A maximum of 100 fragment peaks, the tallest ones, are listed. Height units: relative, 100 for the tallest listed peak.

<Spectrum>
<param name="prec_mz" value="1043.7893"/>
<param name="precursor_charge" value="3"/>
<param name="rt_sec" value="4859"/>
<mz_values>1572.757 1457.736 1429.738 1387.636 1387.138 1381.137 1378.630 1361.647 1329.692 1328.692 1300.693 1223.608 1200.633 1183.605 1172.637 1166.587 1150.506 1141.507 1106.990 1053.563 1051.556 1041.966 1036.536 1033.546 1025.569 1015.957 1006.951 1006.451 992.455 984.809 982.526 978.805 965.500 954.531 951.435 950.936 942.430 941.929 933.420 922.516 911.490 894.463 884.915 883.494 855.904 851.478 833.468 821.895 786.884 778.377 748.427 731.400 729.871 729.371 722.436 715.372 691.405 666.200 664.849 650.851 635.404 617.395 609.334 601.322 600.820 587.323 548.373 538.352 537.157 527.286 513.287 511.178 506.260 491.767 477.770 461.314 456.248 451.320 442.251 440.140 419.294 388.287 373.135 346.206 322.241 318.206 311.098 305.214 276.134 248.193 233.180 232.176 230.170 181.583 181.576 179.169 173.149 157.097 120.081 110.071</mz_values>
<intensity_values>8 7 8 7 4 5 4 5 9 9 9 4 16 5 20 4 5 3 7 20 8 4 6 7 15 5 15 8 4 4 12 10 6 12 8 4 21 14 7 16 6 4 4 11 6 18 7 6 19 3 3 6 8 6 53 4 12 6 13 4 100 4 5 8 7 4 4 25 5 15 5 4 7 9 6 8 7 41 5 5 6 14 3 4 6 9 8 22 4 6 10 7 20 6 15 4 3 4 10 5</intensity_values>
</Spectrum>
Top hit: (+304.21)-RTEGYAAFQEDS(+79.97)S(+79.97)GDEAESPSK(+304.21)
Match confidence: 99%
Elemental formula: C113[13C]14H197N29[15N]4O54P2
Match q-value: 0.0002
Order not shown by the fragments: T2-E3
Interpreted peaks:
451.320	y1
538.352	y2
635.404	y3
318.206	y3²⁺
722.436	y4
851.478	y5
922.516	y6
1051.556	y7
1166.587	y8
1223.608	y9
461.314	b1
691.405	b3
346.206	b3²⁺
748.427	b4
911.490	b5
456.248	b5²⁺
982.526	b6
491.767	b6²⁺
1053.563	b7
527.286	b7²⁺
1200.633	b8
600.820	b8²⁺
1328.692	b9
664.849	b9²⁺
1457.736	b10
729.371	b10²⁺
1572.757	b11
786.884	b11²⁺
617.395	y3-H2O
833.468	y5-H2O
1033.546	y7-H2O
731.400	b4-NH3
894.463	b5-NH3
965.500	b6-NH3
1036.536	b7-NH3
1183.605	b8-NH3
778.377	b11-NH3²⁺
883.494	a5
954.531	a6
1025.569	a7
1172.637	a8
1300.693	a9
1429.738	a10
276.134	int(FQ)
373.135	int(QED)
120.081	immonium F
305.214	tag ion
601.322	b8²⁺ iso1
729.871	b10²⁺ iso1
1329.692	b9 iso1

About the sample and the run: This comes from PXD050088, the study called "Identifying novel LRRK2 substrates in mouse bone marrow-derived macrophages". The sample originates from Mus musculus. The peptides result from digestion with trypsin. Which instrument and fragmentation? Orbitrap Eclipse and HCD.